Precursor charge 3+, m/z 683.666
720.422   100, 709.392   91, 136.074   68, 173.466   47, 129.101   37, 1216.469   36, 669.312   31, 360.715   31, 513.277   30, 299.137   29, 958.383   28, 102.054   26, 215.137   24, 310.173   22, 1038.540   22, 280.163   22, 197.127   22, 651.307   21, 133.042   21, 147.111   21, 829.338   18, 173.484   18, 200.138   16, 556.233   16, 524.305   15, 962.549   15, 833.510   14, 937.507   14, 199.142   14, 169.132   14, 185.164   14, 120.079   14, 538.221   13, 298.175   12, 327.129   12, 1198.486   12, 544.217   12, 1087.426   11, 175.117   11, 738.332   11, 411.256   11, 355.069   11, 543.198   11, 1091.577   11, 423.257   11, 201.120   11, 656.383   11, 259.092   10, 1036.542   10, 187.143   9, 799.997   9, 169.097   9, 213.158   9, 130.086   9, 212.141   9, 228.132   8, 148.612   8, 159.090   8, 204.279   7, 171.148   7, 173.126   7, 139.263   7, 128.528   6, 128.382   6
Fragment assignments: 720.422 (y6+) | 136.074 (Imm-Y) | 129.101 (y1-H2O+) | 1216.469 (b10+) | 669.312 (b6+) | 360.715 (y6++) | 958.383 (b8+) | 102.054 (Imm-E) | 215.137 (int TL) | 310.173 (y2+) | 280.163 (int PVT-H2O) | 197.127 (int PV) | 651.307 (b6-H2O+) | 133.042 (Imm-C(cam)) | 147.111 (y1+) | 829.338 (b7+) | 556.233 (b5+) | 524.305 (y4+) | 962.549 (y8+) | 833.510 (y7+) | 169.132 (int PV-CO) | 538.221 (b5-H2O+) | 298.175 (int PVT) | 544.217 (b9++) | 1087.426 (b9+) | 411.256 (int LPVT) | 1091.577 (y9+) | 423.257 (y3+) | 201.120 (int VT) | 259.092 (int EE) | 187.143 (int TL-CO) | 130.086 (y1-NH3+) | 173.126 (int VT-CO)
Likeliest peptide: TTHDTLC[Carbamidomethyl]EEELPVTIYK
Match probability: 0.99
Modifications: carbamidomethylation on C7; Formula: C89H141N21O32S; Calculated mass: 2047.9772 Da; Explained intensity: 60%; Bonds covered: 11 of 16; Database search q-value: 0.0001; Protein: Vascular cell adhesion protein 1 (H4Q32_009832, A0ABQ8MTB4); Position in protein: 93-109; Organism: Labeo rohita; Neutral mass: 2047.976 Da; Residues whose order the peaks leave open: T1-T5, P12-V13

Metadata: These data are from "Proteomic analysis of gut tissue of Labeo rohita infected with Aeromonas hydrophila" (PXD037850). The material is from Labeo rohita. Recorded for this sample: material: intestine tissue; treatment: vehicle (PBS injection); time: 48 hours post infection. Proteins were cut into peptides with trypsin. Instrument and fragmentation method: Orbitrap Fusion, HCD.